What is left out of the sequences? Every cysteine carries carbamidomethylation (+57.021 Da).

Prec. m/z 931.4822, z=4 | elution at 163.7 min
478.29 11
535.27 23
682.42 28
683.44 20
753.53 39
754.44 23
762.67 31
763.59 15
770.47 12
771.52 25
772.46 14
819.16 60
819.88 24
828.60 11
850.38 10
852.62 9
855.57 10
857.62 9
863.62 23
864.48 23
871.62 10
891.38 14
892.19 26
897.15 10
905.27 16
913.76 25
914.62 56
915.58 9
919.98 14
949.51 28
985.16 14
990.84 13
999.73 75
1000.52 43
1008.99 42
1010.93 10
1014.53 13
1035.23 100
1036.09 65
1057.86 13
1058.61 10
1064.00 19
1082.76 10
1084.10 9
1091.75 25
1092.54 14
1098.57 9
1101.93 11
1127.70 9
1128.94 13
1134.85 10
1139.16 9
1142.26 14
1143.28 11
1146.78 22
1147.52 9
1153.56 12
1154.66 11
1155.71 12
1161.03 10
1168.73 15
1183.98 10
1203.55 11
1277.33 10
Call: MNLVQAINNTLDLTLATDPTAVLFGEDVAFGGVFR
How sure: strong
Close rivals: none close
Calculated monoisotopic mass: 3721.9025 Da | Mass error: -0.8 ppm | Residues whose order the peaks leave open: M1-I7, N8-L13, T17-V22, L23-F24, G25-D27, G32-R35
Peaks accounted for: {"y4": 478.29, "y5": 535.27, "y6": 682.42, "y7": 753.53, "y8": 852.62, "y11": 1153.56, "y19^2": 999.73, "y20^2": 1035.23, "y21^2": 1091.75, "y22^2": 1142.26, "b7": 770.47, "b22^2": 1155.71, "y7 M+1": 754.44, "y11 M+1": 1154.66}

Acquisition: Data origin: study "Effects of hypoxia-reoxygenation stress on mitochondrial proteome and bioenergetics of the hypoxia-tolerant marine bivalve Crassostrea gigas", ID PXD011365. The sample comes from Magallana gigas. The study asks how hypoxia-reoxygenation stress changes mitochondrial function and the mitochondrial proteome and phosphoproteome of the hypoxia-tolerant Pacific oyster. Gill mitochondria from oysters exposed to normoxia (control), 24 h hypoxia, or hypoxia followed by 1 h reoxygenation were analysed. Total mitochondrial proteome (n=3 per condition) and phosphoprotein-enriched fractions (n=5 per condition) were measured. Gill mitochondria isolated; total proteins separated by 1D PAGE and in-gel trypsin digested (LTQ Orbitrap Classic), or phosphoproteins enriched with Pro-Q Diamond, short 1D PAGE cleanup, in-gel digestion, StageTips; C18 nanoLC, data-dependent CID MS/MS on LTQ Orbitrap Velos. The sample: material: gill mitochondria; extract: phosphoprotein-enriched mitochondrial proteins. Protease: trypsin. Spectra were acquired by CID fragmentation. The fragment scans are low resolution (about ±0.5 m/z).